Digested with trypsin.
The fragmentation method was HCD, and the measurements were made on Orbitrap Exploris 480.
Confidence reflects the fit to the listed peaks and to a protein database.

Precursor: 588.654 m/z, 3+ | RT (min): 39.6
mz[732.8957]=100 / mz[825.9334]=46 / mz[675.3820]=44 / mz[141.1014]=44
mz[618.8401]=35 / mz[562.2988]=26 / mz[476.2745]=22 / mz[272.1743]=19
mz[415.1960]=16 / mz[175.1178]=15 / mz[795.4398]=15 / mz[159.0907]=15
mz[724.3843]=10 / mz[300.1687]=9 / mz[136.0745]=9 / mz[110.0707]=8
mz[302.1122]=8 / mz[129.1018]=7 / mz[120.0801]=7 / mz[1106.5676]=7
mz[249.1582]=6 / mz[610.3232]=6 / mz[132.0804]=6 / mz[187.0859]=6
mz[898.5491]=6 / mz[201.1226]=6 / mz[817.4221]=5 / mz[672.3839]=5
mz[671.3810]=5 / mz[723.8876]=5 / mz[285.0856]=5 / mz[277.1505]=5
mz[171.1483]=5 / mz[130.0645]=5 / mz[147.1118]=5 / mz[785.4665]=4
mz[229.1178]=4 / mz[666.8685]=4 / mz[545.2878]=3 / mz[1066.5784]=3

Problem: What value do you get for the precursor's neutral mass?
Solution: Evaluating 3 × (m/z − 1.00728) gives 1762.940 Da.

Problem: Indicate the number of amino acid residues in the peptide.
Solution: 15 residues long.

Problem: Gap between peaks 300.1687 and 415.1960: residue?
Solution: Gap of 115.0273 observed, consistent with residue mass 115.0269 for aspartate (D).

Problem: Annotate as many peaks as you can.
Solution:
* 175.1178 = y1
* 795.4398 = y7
* 476.2745 = y8²⁺
* 562.2988 = y10²⁺
* 618.8401 = y11²⁺
* 675.3820 = y12²⁺
* 732.8957 = y13²⁺
* 825.9334 = y14²⁺
* 300.1687 = b2
* 415.1960 = b3
* 1106.5676 = y10-NH3
* 610.3232 = y11-NH3²⁺
* 666.8685 = y12-NH3²⁺
* 723.8876 = y13-H2O²⁺
* 724.3843 = y13-NH3²⁺
* 817.4221 = y14-NH3²⁺
* 272.1743 = a2
* 201.1226 = int SL
* 229.1178 = int DI
* 302.1122 = int WD
* 110.0707 = H immonium
* 159.0907 = W immonium

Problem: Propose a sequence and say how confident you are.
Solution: IWDILGDRPSLVHSR (confidence 0.99)

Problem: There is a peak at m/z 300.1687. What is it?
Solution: At m/z 300.1687 the ion is b2, which denotes the first 2 residues (IW), charge 1+.

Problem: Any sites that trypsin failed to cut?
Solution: Zero.